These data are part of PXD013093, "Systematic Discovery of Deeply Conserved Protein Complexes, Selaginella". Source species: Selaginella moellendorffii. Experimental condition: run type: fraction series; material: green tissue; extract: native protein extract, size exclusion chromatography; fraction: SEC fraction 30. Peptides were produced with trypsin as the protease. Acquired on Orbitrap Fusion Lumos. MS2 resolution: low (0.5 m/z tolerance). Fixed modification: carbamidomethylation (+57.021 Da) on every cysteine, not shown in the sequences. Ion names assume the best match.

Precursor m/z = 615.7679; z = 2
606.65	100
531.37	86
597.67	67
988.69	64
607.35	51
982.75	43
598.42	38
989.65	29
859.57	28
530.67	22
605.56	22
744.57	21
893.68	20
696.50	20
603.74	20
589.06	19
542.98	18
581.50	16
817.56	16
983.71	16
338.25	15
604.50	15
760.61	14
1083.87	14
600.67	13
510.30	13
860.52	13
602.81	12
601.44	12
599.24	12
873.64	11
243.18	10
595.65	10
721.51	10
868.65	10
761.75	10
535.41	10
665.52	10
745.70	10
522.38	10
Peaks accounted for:
* 338.25 = y2 +YR
* 510.30 = y4 +GD
* 581.50 = y5 +A
* 696.50 = y6 +D
* 859.57 = y7 +Y
* 988.69 = y8 +E
* 243.18 = b2 +IE
* 535.41 = b4 +EY
* 721.51 = b6 +DA
* 893.68 = b8 +GD
* 760.61 = b7-H2O
* 606.65 = prec-H2O++
* 860.52 = y7 isotope
* 989.65 = y8 isotope
Putative IDs: {"IEEYDAGDYR": "secure, 99%"}
Mass error: +1.0 ppm | Backbone bonds with an ion: 6 of 9 | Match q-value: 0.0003